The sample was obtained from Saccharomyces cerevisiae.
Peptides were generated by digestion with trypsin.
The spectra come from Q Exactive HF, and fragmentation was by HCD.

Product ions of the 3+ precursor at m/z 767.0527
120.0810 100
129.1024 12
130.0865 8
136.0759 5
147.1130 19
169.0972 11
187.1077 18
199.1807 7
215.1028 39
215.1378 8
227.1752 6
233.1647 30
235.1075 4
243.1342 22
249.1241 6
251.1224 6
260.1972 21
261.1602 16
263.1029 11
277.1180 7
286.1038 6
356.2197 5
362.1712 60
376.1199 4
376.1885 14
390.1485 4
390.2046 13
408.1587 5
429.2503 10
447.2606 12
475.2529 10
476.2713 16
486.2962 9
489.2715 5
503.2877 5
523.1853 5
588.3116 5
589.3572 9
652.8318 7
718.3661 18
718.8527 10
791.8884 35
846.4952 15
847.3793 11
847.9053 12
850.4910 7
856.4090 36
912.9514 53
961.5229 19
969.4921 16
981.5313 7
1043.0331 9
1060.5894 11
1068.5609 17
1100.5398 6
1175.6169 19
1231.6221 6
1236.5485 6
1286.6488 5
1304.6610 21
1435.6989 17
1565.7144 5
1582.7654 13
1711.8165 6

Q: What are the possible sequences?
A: VDFIIEFMEDVDKEISEIK
Confidence: firm, 99%

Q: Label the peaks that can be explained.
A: {"120.0810": "immonium F", "362.1712": "b3", "912.9514": "y15 2+", "215.1028": "b2", "856.4090": "y14 2+", "791.8884": "y13 2+", "233.1647": "internal FI-CO", "243.1342": "internal IE", "1304.6610": "y11", "260.1972": "y2", "1175.6169": "y10", "147.1130": "y1", "961.5229": "y8", "187.1077": "a2", "1435.6989": "y12", "476.2713": "y4", "969.4921": "y16 2+", "261.1602": "internal FI", "846.4952": "y7", "376.1885": "internal DFI", "390.2046": "internal IEF", "1582.7654": "y13", "447.2606": "a4", "129.1024": "y1-H2O", "263.1029": "internal DF", "1060.5894": "y9", "475.2529": "b4", "589.3572": "y5", "1043.0331": "y17 2+", "130.0865": "y1-NH3", "215.1378": "internal IE-CO", "199.1807": "internal II-CO", "277.1180": "internal EF", "652.8318": "y11 2+", "1711.8165": "y14", "1100.5398": "y18 2+", "249.1241": "internal EF-CO", "227.1752": "internal II", "408.1587": "internal EFM", "523.1853": "internal FMED", "356.2197": "internal IIE", "503.2877": "internal FIIE", "1286.6488": "y11-H2O", "489.2715": "internal DFII", "588.3116": "y10 2+", "235.1075": "internal DF-CO", "376.1199": "internal MED", "390.1485": "internal EFM-H2O"}

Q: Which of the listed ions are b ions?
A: b2, b3 and b4.

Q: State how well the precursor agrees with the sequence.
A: The theoretical value, m/z 767.0520, yields a relative error of +0.9 ppm.

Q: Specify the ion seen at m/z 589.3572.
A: The peak at m/z 589.3572 comes from y5, that is, the last 5 residues (ISEIK), charge 1+.

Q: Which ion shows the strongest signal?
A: What appears at m/z 120.0810 is immonium F, namely the immonium ion of phenylalanine.